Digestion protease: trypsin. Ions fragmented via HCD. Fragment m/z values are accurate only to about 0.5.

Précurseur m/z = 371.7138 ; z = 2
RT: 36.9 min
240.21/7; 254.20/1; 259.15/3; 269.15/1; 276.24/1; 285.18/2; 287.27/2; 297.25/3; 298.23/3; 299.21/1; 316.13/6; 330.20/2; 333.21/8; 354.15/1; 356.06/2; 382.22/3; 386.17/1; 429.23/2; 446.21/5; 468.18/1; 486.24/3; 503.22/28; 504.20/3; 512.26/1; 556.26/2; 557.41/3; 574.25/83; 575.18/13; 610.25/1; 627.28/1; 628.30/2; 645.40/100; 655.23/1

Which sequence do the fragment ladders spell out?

Given a precursor m/z of 371.7138 and a charge of 2+, the neutral mass equals 741.413 Da.

The y ions, taken from the C-terminus, build up from water plus a proton (19.018):
y? 333.21: +314.19 = perhaps K/Q + W (order unknown)
y? 446.21: +113.00 = L/I
y? 503.22: +57.01 = G
y? 574.25: +71.03 = A
y? 645.40: +71.15 = A
Intact peptide (MH+) less the final y ion: 97.02 = P

The b series is read from the N-terminus and starts from a proton (1.007):
b? 240.21: +239.20 = a gap that this step does not resolve
b? 297.25: +57.04 = G

Result: PAAGL<gap 314.19>, incomplete where a mass is shown. Read L as L or I.

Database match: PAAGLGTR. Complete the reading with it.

- GTR: calculated 314.170, observed 314.19
Total: 741.413 Da calculated, 741.413 Da from the precursor.

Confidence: secure, 99%
Fragment matches:
240.21 → b3
259.15 → y2-NH3
297.25 → b4
316.13 → y3-NH3
333.21 → y3
382.22 → a5
446.21 → y4
486.24 → y5-NH3
503.22 → y5
504.20 → y5 isotope
557.41 → y6-NH3
574.25 → y6
575.18 → y6 isotope
645.40 → y7